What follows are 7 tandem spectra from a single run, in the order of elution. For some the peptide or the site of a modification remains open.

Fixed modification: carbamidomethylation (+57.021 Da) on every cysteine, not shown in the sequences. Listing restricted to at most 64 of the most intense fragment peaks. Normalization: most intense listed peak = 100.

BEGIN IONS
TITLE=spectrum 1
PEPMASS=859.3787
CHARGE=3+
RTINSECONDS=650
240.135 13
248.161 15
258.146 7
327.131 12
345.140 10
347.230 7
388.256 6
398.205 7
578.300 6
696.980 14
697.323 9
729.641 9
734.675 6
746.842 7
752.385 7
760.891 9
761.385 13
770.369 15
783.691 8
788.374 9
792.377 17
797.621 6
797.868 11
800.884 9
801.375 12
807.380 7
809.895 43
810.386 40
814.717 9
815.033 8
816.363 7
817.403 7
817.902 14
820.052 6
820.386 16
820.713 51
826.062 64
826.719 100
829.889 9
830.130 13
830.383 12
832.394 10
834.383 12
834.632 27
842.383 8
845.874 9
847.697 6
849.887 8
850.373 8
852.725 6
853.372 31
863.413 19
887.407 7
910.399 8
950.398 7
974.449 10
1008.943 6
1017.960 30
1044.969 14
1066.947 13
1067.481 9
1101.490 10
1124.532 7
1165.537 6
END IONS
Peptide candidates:
* ETNVSKEDT[+79.9663]DQEEKASNEDVTK, 90%
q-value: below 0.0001 | Species: Mus musculus
Labelled peaks: 853.372 (prec-H2O+++) | 1017.960 (y18-H3PO4++) | 863.413 (y8) | 792.377 (y7) | 248.161 (y2) | 770.369 (b7-H2O) | 1066.947 (y18++) | 327.131 (b3-H2O) | 974.449 (y17-H3PO4++) | 345.140 (b3) | 788.374 (b7) | 845.874 (y15-H3PO4++) | 910.399 (y16-H3PO4++) | 746.842 (y13++) | 347.230 (y3) | 1008.943 (b18-H3PO4++)

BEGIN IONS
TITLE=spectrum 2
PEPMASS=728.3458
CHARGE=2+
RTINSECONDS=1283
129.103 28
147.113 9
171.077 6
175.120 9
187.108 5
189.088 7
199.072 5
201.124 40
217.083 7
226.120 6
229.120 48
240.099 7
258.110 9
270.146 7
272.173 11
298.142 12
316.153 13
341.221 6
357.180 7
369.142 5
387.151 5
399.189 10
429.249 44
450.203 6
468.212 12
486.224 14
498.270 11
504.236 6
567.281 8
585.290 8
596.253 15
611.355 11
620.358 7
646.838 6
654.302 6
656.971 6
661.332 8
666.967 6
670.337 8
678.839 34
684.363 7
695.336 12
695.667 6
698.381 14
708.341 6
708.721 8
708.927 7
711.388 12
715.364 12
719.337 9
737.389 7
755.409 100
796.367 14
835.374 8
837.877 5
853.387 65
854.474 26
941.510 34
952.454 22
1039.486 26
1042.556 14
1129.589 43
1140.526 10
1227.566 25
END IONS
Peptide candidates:
* VESTSVGSIS[+79.9663]PGGAK, 99%
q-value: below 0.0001 | Species: Mus musculus
Labelled peaks: 755.409 (y9-H3PO4) | 853.387 (y9) | 229.120 (b2) | 429.249 (y5) | 1129.589 (y13-H3PO4) | 201.124 (a2) | 941.510 (y11-H3PO4) | 129.103 (y1-H2O) | 1039.486 (y11) | 854.474 (y10-H3PO4) | 1227.566 (y13) | 952.454 (y10) | 596.253 (y6) | 796.367 (y8) | 1042.556 (y12-H3PO4) | 698.381 (y8-H3PO4) | 486.224 (b5-H2O) | 316.153 (b3) | 298.142 (b3-H2O) | 468.212 (y10-NH3++) | 611.355 (y7-H3PO4) | 498.270 (y6-H3PO4) | 1140.526 (y12) | 399.189 (b4-H2O) | 719.337 (prec-H2O++) | 147.113 (y1) | 835.374 (y9-H2O) | 585.290 (b6-H2O) | 189.088 (internal-ST) | 217.083 (internal-ES) | 171.077 (internal-ST-H2O) | 504.236 (b5) | 187.108 (internal-SV) | 199.072 (internal-ES-H2O)

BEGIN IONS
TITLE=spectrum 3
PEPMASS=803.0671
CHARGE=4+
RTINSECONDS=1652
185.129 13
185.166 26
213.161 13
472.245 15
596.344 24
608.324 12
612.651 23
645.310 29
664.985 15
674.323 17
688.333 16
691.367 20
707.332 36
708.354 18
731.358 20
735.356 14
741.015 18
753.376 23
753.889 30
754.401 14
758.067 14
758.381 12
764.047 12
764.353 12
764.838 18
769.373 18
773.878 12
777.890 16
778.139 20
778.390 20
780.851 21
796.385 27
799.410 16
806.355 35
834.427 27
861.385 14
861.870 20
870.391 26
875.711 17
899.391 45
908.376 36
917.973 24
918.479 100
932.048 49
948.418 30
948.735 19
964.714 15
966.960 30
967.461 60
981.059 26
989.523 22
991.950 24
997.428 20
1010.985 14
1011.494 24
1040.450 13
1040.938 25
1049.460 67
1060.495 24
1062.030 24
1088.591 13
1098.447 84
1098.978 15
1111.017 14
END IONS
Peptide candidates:
* GLM[+15.9949]AGGRPEGQY[+79.9663]SEDEDTDTEEY[+79.9663]REAK, 20%
* GLM[+15.9949]AGGRPEGQYS[+79.9663]EDEDT[+79.9663]DTEEYREAK, 10%
* GLM[+15.9949]AGGRPEGQYS[+79.9663]EDEDTDTEEY[+79.9663]REAK, 10%
* GLM[+15.9949]AGGRPEGQY[+79.9663]S[+79.9663]EDEDTDTEEYREAK, 5%
* anything else, 55%
The peaks do not settle the modification site.
Labelled peaks for the first candidate: 964.714 (y24+++)

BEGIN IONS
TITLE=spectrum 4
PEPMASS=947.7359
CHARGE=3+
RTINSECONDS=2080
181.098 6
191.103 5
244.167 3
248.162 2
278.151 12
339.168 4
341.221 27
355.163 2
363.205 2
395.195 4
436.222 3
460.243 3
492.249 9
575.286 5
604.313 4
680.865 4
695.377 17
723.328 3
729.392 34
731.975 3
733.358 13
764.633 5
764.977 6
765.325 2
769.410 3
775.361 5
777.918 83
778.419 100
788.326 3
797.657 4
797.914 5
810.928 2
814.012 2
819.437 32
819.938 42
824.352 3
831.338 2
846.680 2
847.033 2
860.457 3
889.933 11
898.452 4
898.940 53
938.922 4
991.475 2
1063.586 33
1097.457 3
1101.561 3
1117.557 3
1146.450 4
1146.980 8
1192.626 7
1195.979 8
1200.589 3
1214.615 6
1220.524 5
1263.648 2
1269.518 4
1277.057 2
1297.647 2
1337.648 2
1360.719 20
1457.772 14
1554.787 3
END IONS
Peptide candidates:
* S[+79.9663]PSGGEHAPSEDSGKDRDSDEAVFLTA, 40%
* SPSGGEHAPSEDSGKDRDS[+79.9663]DEAVFLTA, 10%
* anything else, 50%
The peaks do not settle the modification site.
Labelled peaks for the first candidate: 1146.980 (b23-H3PO4++) | 1195.979 (b23++) | 191.103 (y2) | 1220.524 (b24-H3PO4++) | 1269.518 (b24++) | 1146.450 (b22++) | 1097.457 (b22-H3PO4++) | 1277.057 (b25-H3PO4++)

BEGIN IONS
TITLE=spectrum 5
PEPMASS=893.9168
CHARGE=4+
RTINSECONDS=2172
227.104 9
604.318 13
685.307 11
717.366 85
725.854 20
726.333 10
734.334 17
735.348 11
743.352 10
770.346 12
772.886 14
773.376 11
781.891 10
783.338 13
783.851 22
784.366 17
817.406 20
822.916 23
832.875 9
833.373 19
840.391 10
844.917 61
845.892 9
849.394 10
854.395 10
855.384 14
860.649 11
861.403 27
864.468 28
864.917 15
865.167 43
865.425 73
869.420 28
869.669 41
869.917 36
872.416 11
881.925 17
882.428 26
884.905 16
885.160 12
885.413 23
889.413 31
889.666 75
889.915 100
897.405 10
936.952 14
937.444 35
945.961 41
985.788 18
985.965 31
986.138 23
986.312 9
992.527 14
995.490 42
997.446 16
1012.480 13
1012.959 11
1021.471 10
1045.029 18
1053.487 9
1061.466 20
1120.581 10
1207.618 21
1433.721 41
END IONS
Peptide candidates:
* QDSNRS[+79.9663]EKETTQVVQEAEPESGAQPRPGYFK, 35%
* QDS[+79.9663]NRSEKETTQVVQEAEPESGAQPRPGYFK, 35%
* QDSNRSEKET[+79.9663]TQVVQEAEPESGAQPRPGYFK, 10%
* QDSNRSEKETT[+79.9663]QVVQEAEPESGAQPRPGYFK, 10%
The peaks do not settle the modification site.
Species: Mus musculus
Labelled peaks for the first candidate: 889.915 (prec-NH3++++ isotope) | 717.366 (y13++) | 889.666 (prec-NH3++++) | 995.490 (y18++) | 869.669 (prec-H3PO4++++ isotope) | 1433.721 (y13) | 945.961 (y17++) | 869.917 (prec-H3PO4++++ 2nd isotope) | 937.444 (y17-NH3++) | 889.413 (prec-H2O++++) | 864.468 (y7) | 869.420 (prec-H3PO4++++) | 882.428 (y16++ isotope) | 1207.618 (y11) | 817.406 (y15++) | 1061.466 (b18-H2O++) | 833.373 (b14-NH3++) | 1045.029 (y19++) | 881.925 (y16++) | 997.446 (b17-NH3++) | 936.952 (y17-H2O++) | 992.527 (y8) | 772.886 (y14-H2O++) | 783.338 (b13-H2O++) | 604.318 (y11++) | 773.376 (y21+++) | 1021.471 (b18-H3PO4++) | 743.352 (b13-H3PO4++) | 1120.581 (y10) | 897.405 (b15-NH3++) | 781.891 (y14++) | 227.104 (internal-EP) | 832.875 (b14-H2O++)

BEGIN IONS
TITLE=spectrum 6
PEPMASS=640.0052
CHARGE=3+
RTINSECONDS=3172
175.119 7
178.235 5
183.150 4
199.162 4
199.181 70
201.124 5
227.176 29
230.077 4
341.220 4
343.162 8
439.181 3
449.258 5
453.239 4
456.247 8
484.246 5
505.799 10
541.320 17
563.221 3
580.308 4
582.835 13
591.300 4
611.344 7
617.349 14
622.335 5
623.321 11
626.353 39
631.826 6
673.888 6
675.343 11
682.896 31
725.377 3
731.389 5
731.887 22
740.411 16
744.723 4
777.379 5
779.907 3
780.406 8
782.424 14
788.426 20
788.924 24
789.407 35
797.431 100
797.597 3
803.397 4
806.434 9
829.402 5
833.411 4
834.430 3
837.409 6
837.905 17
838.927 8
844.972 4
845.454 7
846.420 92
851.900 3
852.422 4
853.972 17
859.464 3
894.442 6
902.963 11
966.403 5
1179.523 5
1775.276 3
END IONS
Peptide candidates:
* LLNDIST[+79.9663]ALRNPNIQR, 99%
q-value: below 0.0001 | Species: Mus musculus
Labelled peaks: 797.431 (y14-H3PO4++) | 846.420 (y14++) | 199.181 (a2) | 626.353 (y11-H3PO4++) | 682.896 (y12-H3PO4++) | 227.176 (b2) | 731.887 (y12++) | 853.972 (y15-H3PO4++) | 837.905 (y14-NH3++) | 541.320 (y9++) | 740.411 (y13-H3PO4++) | 582.835 (y10-H3PO4++) | 675.343 (y11++) | 902.963 (y15++) | 505.799 (y8++) | 343.162 (internal-LND) | 456.247 (b4) | 175.119 (y1) | 837.409 (y14-H2O++) | 631.826 (y10++) | 894.442 (y15-NH3++) | 201.124 (internal-IS) | 449.258 (y7++) | 341.220 (b3) | 230.077 (internal-ND)

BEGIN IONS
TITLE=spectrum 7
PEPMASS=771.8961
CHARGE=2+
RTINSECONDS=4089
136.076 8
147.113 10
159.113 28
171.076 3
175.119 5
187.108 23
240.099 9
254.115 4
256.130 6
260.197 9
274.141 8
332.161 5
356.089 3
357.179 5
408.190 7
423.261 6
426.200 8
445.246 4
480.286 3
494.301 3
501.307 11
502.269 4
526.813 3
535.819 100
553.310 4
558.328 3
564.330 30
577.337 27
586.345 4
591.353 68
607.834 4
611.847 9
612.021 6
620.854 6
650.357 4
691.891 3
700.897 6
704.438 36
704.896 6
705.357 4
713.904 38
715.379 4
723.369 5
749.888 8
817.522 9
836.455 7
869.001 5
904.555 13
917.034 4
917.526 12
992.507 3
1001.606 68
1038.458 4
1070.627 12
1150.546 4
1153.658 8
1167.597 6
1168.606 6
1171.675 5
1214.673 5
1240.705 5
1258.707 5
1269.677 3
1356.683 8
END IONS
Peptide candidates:
* SVSTS[+79.9663]PSILPAYLK, 99%
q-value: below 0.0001 | Species: Mus musculus
Labelled peaks: 535.819 (y10-H3PO4++) | 591.353 (y5) | 1001.606 (y9) | 704.438 (y6) | 159.113 (a2) | 187.108 (b2) | 904.555 (y8) | 1070.627 (y10-H3PO4) | 501.307 (y9++) | 147.113 (y1) | 817.522 (y7) | 260.197 (y2) | 1356.683 (y12) | 274.141 (b3) | 136.076 (Imm-Y) | 1168.606 (y10) | 256.130 (b3-H2O) | 423.261 (y3) | 1171.675 (y11-H3PO4) | 1258.707 (y12-H3PO4) | 357.179 (b4-H2O) | 332.161 (internal-PAY) | 445.246 (internal-LPAY) | 586.345 (y11-H3PO4++) | 356.089 (internal-STS[+79.9663]) | 494.301 (y4)

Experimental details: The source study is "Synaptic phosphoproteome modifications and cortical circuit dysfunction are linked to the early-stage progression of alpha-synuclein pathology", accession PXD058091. Source organism: Mus musculus. Proteins were proteolysed with trypsin. Instrument used: Orbitrap Fusion Lumos. Fragmentation used: HCD.